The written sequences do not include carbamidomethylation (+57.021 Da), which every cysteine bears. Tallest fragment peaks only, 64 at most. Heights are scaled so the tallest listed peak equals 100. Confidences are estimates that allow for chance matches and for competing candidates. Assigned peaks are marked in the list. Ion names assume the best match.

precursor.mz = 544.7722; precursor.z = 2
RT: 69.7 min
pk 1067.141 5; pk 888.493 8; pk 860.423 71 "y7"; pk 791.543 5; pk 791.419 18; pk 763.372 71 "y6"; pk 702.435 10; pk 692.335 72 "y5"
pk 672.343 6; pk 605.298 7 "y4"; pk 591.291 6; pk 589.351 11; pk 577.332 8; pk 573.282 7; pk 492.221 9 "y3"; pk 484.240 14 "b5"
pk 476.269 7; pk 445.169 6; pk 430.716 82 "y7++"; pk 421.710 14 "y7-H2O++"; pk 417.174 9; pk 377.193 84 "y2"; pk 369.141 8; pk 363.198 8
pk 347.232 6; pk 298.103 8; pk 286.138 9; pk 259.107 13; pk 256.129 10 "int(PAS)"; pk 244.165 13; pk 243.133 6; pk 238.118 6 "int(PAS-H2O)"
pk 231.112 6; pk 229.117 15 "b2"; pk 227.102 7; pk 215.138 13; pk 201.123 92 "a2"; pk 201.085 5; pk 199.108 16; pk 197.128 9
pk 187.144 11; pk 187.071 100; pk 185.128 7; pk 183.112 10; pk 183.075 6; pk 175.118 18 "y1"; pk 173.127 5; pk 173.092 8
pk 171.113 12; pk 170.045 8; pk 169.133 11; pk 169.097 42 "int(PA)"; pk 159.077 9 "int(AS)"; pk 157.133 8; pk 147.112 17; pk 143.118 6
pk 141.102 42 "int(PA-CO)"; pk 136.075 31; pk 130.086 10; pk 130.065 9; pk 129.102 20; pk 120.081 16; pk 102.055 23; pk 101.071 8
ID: DLPASIDW[Oxidation]R
Est. probability: 0.90
Modifications: oxidation on W8
Formula: C48H73N13O16
Monoisotopic mass: 1087.5298 Da
Mass error: +0.0 ppm
Matched intensity: 54%
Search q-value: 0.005
Order not fixed by the main ion series: D1-L2

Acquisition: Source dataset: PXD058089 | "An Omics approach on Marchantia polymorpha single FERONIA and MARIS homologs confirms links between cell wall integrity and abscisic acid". In terms of species, the sample is from Marchantia polymorpha. Thalli with rhizoids ground, urea/DTT extraction, chloroform-methanol precipitation, trypsin digest; pooled library SCX StageTip fractionation; EASY-nLC 1200 C18 nanoLC, Q Exactive Plus, data-dependent Top15 HCD. Experimental condition: run type: fraction series; material: thallus with rhizoids; pooled conditions: Tak-1, Tak-2, Mpfer-1, Mpmri-1; extract: strong cation exchange fractionation; fraction: SCX fraction 5. Protein digestion was performed with trypsin. Acquisition details: instrument Q Exactive Plus, fragmentation HCD.